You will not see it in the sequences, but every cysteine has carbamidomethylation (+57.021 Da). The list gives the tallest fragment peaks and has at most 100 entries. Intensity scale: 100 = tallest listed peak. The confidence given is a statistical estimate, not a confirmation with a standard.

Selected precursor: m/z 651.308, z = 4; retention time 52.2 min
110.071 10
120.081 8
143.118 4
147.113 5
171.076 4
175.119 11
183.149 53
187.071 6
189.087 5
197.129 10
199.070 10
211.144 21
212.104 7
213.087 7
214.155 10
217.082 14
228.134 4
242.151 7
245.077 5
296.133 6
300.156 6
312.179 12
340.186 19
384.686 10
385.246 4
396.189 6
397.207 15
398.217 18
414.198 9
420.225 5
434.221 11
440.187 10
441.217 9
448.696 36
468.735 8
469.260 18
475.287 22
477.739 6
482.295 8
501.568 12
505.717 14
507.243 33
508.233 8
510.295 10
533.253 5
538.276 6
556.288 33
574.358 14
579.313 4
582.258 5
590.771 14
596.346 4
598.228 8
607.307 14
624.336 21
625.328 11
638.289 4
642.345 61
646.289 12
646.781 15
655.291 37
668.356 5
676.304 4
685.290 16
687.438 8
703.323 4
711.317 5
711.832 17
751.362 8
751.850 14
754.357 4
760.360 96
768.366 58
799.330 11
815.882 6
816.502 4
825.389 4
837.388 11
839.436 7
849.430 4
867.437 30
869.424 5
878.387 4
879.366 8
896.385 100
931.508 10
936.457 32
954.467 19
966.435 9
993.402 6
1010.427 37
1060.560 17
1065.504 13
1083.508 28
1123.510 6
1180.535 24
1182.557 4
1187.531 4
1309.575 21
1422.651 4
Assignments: y1 +R = 175.12, y2 +H = 312.18, y3 +E = 441.22, y5 +ED = 685.29, y6 +N = 799.33, y7 +P = 896.39, y7++ = 448.70, y8 +N = 1010.43, y8++ = 505.72, y9 +L = 1123.51, y10 +G = 1180.54, y10++ = 590.77, y11 +E = 1309.58, y11++ = 655.29, y12 +I = 1422.65, y12++ = 711.83, y13++ +P = 760.36, y13+++ = 507.24, b3 +FLH = 398.22, b4 +A = 469.26, b5 +S = 556.29, b7 +PD = 768.37, b7++ = 384.69, b8 +V = 867.44, b8++ = 434.22, b9 +S = 954.47, b9++ = 477.74, b10 +E = 1083.51, y7-NH3 = 879.37, y7-NH3++ = 440.19, y8-NH3 = 993.40, y10-NH3++ = 582.26, y11-H2O++ = 646.29, y11-NH3++ = 646.78, y12-NH3++ = 703.32, y13-H2O++ = 751.36, y13-NH3++ = 751.85, y14-H2O++ = 815.88, y17-H2O++ = 966.44, b5-H2O = 538.28, b8-H2O = 849.43, b9-H2O = 936.46, b9-H2O++ = 468.74, b10-H2O = 1065.50, b10-H2O++ = 533.25, a8 = 839.44, internal PI-CO = 183.15, internal EG = 187.07, internal SE-CO = 189.09, internal SE-H2O = 199.07, internal PI = 211.14, internal NP = 212.10, internal PD = 213.09, internal SE = 217.08, internal LN = 228.13, internal ED = 245.08, internal HAS = 296.13, internal IEG = 300.16, internal EPI = 340.19, internal PIEG = 397.21, internal EGLN = 414.20, internal PIEGL = 510.30, internal PIEGLN = 624.34, imm H = 110.07, imm F = 120.08
Plausible peptides:
1) FLHASPDVSEPIEGLNPNEDEHR - 99%
Modifications: none; Elemental formula: C112H168N32O40; Share of listed intensity explained: 78%; Observed mass: 2601.203 Da; Specificity: one end was not made by the enzyme; Residues whose order the peaks leave open: F1-H3, P6-D7, E19-D20

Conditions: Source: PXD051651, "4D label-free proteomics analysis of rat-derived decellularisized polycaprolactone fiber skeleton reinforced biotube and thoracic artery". The biological source of the sample is Rattus norvegicus. Enzyme: trypsin. Instrument: Orbitrap Fusion; fragmentation: HCD.